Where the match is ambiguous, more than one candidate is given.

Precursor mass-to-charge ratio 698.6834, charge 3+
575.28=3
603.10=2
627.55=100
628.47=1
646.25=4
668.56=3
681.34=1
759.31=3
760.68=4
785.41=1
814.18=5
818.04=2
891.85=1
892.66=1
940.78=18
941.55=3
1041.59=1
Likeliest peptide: GIDGTKDQLIYMIADPESK (0.90)
Calculated monoisotopic mass: 2093.0351 Da
Precursor mass error: -3.2 ppm
Bond coverage: 4 of 18
Taxon: Butyrivibrio fibrisolvens
Neutral mass: 2093.028 Da
Peak identities:
y(6): 646.25
b(14)(2+): 760.68
y(7): 759.31
y(5): 575.28
b(12)(2+): 668.56
b(10): 1041.59

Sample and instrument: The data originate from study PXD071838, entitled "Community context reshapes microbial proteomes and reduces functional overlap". Pellets sonicated, supernatant proteins enriched with StrataClean beads; SDS-PAGE lanes cut and in-gel digested (pairwise pellets: S-Trap plus basic pH RP fractionation). C18 nanoLC 100 min gradient, CID on LTQ Orbitrap, Orbitrap Velos Pro or Orbitrap Elite. The sample was digested using trypsin. How were the ions fragmented? By CID. Fragments were measured at unit resolution, so match them within 0.5 m/z.